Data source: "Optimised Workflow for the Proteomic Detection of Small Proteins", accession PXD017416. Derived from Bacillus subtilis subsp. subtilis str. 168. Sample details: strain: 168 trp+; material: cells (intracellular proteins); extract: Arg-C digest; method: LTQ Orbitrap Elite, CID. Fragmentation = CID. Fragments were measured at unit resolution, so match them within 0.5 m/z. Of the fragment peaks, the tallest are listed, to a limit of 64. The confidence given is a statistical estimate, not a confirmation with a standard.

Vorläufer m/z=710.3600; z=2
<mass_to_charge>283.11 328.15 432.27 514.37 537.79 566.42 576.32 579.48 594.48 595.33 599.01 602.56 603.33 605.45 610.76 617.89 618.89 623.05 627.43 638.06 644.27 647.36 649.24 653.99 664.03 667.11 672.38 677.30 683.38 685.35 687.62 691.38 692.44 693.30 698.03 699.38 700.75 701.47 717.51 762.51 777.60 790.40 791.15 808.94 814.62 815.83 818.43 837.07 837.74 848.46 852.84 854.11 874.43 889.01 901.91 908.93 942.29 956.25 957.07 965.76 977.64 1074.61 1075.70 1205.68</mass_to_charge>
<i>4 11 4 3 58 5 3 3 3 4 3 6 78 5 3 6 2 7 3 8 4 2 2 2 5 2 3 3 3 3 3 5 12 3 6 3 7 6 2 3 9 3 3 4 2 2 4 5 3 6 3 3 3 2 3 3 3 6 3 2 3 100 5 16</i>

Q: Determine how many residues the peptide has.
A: It has 13 residues.

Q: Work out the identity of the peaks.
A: y_4 = 432.27 | y_7 = 717.51 | y_8 = 848.46 | y_9 = 977.64 | y_10 = 1074.61 | y_10++ = 537.79 | y_11 = 1205.68 | y_11++ = 603.33 | b_7 = 818.43 | y_7-H2O = 699.38 | b_3-H2O = 328.15 | b_6-H2O = 685.35 | a_7 = 790.40 | y_10 M+1 = 1075.70

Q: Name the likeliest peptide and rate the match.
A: ITMPEMDGITALK
Probability correct: 99%
Other possibilities: none

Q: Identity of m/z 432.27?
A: The peak at m/z 432.27 is y_4: the last 4 residues (TALK), charge 1+.

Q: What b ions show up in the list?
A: b7.

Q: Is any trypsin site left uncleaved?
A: No.

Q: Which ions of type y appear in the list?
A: y4, y7, y8, y9, y10 and y11.